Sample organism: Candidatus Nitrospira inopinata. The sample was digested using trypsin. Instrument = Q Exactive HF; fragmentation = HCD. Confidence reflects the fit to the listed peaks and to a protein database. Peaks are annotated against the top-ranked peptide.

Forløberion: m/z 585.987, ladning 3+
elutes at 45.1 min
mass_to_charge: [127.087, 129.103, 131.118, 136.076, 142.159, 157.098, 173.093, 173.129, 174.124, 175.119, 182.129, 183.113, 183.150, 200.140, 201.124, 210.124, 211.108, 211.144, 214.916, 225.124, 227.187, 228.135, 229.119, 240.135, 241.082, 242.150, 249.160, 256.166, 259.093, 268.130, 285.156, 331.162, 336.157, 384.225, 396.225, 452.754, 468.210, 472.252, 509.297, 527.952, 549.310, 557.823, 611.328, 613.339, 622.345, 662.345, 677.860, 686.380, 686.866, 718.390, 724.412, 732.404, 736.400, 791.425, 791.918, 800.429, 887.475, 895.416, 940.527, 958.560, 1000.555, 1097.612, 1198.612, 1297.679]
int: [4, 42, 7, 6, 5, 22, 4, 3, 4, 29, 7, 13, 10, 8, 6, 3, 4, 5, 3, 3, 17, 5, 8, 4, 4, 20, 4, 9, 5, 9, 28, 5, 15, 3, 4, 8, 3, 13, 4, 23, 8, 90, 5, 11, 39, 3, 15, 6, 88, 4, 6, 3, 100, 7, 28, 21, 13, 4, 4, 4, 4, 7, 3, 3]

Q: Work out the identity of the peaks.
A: 175.12 [y1], 472.25 [y4], 452.75 [y7²⁺], 509.30 [y8²⁺], 557.82 [y9²⁺], 622.35 [y10²⁺], 686.87 [y11²⁺], 736.40 [y12²⁺], 800.43 [y13²⁺], 157.10 [b1], 285.16 [b2], 384.23 [b3], 791.43 [b13²⁺], 611.33 [y5-NH3], 724.41 [y6-NH3], 887.48 [y7-NH3], 1000.56 [y8-NH3], 1097.61 [y9-NH3], 549.31 [y9-NH3²⁺], 613.34 [y10-H2O²⁺], 677.86 [y11-H2O²⁺], 791.92 [y13-NH3²⁺], 268.13 [b2-NH3], 718.39 [b12-NH3²⁺], 129.10 [a1], 183.15 [internal PI-CO], 200.14 [internal QV-CO], 201.12 [internal VE-CO], 211.11 [internal VE-H2O], 211.14 [internal PI], 228.14 [internal QV], 229.12 [internal VE], 241.08 [internal EE-H2O], 259.09 [internal EE], 136.08 [immonium Y]

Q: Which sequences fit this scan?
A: (+43.01)-IQVEEPIYIRPAER [0.85]; alternatively something unlisted [0.15]